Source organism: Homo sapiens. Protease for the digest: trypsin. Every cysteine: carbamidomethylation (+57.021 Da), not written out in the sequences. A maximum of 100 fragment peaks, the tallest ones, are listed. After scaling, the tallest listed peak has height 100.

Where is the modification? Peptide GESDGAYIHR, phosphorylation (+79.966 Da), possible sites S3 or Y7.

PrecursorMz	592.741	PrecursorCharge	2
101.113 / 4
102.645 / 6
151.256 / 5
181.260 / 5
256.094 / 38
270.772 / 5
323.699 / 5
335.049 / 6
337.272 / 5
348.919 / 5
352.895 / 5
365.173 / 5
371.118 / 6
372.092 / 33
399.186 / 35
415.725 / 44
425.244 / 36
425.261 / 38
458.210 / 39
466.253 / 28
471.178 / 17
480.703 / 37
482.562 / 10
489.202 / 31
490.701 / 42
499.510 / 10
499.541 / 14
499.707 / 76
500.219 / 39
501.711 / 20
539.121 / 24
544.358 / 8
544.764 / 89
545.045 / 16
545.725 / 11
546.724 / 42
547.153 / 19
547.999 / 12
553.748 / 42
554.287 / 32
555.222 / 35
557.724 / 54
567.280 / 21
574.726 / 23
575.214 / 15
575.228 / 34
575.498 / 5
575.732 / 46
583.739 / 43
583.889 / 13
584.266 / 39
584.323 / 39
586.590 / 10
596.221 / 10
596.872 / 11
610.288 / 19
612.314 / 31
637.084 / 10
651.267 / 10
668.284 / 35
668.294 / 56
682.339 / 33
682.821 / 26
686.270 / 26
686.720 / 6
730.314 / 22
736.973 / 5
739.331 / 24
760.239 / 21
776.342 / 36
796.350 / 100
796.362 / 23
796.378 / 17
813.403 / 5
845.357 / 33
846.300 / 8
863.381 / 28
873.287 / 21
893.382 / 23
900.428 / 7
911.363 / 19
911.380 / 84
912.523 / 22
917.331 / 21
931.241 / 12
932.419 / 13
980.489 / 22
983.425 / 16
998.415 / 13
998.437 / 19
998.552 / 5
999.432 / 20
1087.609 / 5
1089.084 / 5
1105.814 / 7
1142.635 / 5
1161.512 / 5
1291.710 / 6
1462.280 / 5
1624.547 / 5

It sits on Y7: GESDGAY(ph)IHR. The modification must be on Y7, not on S3, to fit y4 at 668.294, y6 at 796.350 and y7 at 911.380.

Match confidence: firm
Assignments: b3-H2O at 256.09, b4-H2O at 371.12, y3 at 425.26, y8-H2O^2 at 490.70, y8^2 at 499.71, y9-H2O^2 at 555.22, precursor-H2O^2 at 583.74, y4-NH3 at 651.27, y4 at 668.29, y5 at 739.33, y6 at 796.35, b8 at 873.29, y7-H2O at 893.38, y7 at 911.38, y8 at 998.42